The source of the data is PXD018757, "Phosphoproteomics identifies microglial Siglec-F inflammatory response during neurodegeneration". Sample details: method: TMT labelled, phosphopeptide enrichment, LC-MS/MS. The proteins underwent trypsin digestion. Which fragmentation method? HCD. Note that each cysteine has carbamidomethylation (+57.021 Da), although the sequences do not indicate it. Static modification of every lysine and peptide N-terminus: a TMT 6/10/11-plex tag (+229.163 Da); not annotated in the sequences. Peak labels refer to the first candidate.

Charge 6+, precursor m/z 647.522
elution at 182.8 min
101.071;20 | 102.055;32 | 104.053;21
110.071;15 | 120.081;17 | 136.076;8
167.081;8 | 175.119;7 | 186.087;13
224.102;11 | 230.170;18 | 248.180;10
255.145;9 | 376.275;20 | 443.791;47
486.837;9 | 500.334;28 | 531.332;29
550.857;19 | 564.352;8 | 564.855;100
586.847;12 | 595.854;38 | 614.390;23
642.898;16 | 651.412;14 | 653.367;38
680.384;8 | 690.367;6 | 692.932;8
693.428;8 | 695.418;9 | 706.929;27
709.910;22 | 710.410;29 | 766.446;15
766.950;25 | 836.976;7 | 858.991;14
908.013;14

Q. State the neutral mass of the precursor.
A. Using (m/z − 1.00728) × 6, the mass is 3879.088 Da.

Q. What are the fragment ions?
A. 564.855 (b6²⁺); 443.791 (b4²⁺); 653.367 (y11²⁺); 595.854 (y10²⁺); 102.055 (immonium E); 710.410 (y12²⁺+i); 531.332 (y9²⁺); 500.334 (b5²⁺); 706.929 (b9²⁺); 766.950 (y13²⁺+i); 614.390 (b7²⁺); 709.910 (y12²⁺); 104.053 (immonium M); 101.071 (immonium Q); 230.170 (whole tag); 642.898 (b8²⁺); 766.446 (y13²⁺); 858.991 (y15²⁺); 186.087 (internal-GQ); 586.847 (y10-H2O²⁺); 695.418 (y6); 255.145 (y2-NH3); 175.119 (y1); 836.976 (b11²⁺)

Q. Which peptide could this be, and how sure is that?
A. KIGELEVGQMENIS[Phospho]PGQIIDEPIRPVNIPR
Confidence: 99%
Close rivals: none

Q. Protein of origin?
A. Unconventional myosin-Va (Myo5a, Q99104), residues 1437 to 1466.

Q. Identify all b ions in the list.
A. b4, b5, b6, b7, b8, b9 and b11.